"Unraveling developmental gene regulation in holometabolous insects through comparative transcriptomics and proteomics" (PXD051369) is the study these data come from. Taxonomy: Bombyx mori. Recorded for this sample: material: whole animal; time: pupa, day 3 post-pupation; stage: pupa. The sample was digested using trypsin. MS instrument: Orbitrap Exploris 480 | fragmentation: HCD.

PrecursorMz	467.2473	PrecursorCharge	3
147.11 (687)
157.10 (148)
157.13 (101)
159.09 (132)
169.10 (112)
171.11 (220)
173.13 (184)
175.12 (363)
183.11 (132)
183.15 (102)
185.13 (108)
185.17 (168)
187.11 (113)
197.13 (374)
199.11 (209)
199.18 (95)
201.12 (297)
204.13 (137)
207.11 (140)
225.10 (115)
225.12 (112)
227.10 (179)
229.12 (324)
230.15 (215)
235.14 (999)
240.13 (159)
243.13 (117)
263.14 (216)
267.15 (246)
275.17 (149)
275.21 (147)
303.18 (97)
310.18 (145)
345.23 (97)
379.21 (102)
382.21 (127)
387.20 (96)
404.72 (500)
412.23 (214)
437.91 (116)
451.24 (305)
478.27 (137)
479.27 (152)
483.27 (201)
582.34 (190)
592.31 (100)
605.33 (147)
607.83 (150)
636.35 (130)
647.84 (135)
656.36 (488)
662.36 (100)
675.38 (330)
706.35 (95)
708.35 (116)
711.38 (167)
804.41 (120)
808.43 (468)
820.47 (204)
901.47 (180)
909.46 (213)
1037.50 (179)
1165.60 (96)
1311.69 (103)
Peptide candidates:
* YVLDTPEVAHAK(cam) (70%)
Fragment ions: y1-NH3 187.11, y1 204.13, a2 235.14, b2 263.14, y2 275.17, int. VAHA 379.21, y7^2 404.72, y3 412.23, y4 483.27, y5 582.34, y6 711.38, y7 808.43